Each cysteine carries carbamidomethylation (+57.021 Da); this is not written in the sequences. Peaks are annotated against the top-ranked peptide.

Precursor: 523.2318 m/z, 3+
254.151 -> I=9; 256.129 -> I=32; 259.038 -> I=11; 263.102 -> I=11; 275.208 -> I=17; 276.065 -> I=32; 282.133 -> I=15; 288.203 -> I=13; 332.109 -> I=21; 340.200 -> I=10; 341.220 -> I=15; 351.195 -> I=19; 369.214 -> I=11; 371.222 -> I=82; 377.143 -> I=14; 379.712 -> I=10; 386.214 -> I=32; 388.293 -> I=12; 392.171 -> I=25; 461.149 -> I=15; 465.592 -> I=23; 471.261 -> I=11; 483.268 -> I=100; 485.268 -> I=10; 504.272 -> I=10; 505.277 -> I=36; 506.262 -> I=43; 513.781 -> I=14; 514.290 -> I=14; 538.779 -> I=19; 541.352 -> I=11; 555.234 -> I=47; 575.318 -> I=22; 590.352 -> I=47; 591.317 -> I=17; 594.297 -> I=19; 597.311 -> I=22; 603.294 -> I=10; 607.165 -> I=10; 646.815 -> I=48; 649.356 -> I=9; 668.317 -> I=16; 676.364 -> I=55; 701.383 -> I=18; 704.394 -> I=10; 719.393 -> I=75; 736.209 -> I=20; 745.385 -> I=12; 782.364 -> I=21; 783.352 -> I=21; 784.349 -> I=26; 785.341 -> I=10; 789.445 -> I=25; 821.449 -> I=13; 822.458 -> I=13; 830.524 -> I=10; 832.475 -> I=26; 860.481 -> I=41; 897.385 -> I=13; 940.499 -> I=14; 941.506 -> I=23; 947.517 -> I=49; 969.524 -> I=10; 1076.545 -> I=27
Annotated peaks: 275.208 -> y2, 276.065 -> b2, 332.109 -> int(SED), 351.195 -> y6-H2O^2, 388.293 -> y3, 461.149 -> int(SEDE), 538.779 -> y9^2, 590.352 -> y5, 594.297 -> y10-H2O^2, 603.294 -> y10^2, 607.165 -> b5, 646.815 -> y11^2, 701.383 -> y6-H2O, 719.393 -> y6, 736.209 -> b6, 784.349 -> parent^2, 832.475 -> y7, 1076.545 -> y9
Potential peptides:
1) DCSEDEIESDLKK, very high, 99%
Theoretical neutral mass: 1566.6719 Da | Precursor mass error: +1.0 ppm | From protein: Transcriptional regulator, CarD family (MXAN_2627, Q1D927) | Measured neutral mass: 1566.674 Da | Residues the ladder does not order: D1-C2, S9-D10
Likely co-fragmented peptide: GGGPVEKPVFNPPNR [z=3] - 386.214 -> y3, 483.268 -> y4, 597.311 -> y5, 821.449 -> b9, 940.499 -> y8

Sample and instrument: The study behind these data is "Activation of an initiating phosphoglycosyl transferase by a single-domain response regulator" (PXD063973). The sample analysed here came from Myxococcus xanthus DK 1622. Conditions of this sample: strain: DK1622 background; material: cells. Digestion protease: trypsin. Instrument: Orbitrap Exploris 480 (fragmentation by HCD).